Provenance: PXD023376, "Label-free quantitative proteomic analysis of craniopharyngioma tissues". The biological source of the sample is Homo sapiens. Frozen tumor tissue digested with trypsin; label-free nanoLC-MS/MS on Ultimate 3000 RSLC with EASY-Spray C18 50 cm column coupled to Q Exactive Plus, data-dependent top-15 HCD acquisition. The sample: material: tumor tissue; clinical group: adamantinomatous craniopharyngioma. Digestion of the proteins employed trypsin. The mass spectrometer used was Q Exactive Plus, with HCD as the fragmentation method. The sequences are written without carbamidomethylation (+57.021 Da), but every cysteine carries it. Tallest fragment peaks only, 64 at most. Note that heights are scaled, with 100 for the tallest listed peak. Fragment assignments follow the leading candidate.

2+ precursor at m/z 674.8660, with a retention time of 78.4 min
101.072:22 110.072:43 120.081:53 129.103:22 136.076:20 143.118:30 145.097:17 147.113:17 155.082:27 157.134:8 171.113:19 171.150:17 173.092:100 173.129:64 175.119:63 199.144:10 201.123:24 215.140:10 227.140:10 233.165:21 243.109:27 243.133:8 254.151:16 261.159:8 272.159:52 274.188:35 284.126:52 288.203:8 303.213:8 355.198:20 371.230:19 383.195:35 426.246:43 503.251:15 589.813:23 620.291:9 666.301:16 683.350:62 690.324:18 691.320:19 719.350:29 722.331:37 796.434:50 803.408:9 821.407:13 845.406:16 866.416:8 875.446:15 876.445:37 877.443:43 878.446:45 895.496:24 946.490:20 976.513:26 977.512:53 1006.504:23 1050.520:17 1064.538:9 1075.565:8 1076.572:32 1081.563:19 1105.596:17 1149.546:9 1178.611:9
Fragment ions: 143.118 is a2; 171.113 is b2; 175.119 is y1; 284.126 is int. PGE; 383.195 is int. PGEV; 426.246 is y4; 589.813 is y12^2; 683.350 is y7; 796.434 is y8; 895.496 is y9; 1064.538 is y11-NH3; 1081.563 is y11; 1178.611 is y12
Call: GLPGEVLGAQ(deam)PGPR
Certainty: good
Mods: deamidation on Q10
Intensity explained: 26%
Cleavages seen: 7 of 13
Organism: Homo sapiens